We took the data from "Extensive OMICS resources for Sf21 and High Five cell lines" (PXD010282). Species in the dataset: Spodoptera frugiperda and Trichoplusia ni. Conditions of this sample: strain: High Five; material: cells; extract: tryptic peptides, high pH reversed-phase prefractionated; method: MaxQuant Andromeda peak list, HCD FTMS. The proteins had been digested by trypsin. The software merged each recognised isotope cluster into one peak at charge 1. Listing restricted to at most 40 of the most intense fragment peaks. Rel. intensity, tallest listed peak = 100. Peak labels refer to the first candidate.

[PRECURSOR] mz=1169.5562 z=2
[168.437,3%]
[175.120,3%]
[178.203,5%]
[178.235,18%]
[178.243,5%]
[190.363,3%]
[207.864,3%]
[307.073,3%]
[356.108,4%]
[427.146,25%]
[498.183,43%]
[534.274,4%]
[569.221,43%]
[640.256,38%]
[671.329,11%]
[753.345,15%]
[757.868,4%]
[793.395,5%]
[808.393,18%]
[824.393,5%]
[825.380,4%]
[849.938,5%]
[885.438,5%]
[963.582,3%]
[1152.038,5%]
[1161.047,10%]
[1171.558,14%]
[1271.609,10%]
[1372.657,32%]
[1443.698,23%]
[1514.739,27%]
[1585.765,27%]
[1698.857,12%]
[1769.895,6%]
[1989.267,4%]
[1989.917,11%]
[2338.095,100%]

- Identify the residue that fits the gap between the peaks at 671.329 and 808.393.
  That is a gap of 137.064, so it matches histidine (H) (residue mass 137.059).

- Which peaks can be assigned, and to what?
  175.120	y1
534.274	y4
671.329	y5
808.393	y6
1271.609	y10
1372.657	y11
1443.698	y12
1514.739	y13
757.868	y13^2
1585.765	y14
793.395	y14^2
1698.857	y15
849.938	y15^2
1769.895	y16
885.438	y16^2
356.108	b3
427.146	b4
498.183	b5
569.221	b6
640.256	b7
753.345	b8
824.393	b9
825.380	b17-H2O^2
1161.047	parent-NH3^2
2338.095	parent

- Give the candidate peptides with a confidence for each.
  (pyro)-QDEAAAALAAATTPQHHHVMER (confident)

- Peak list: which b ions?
  b3, b4, b5, b6, b7, b8 and b9.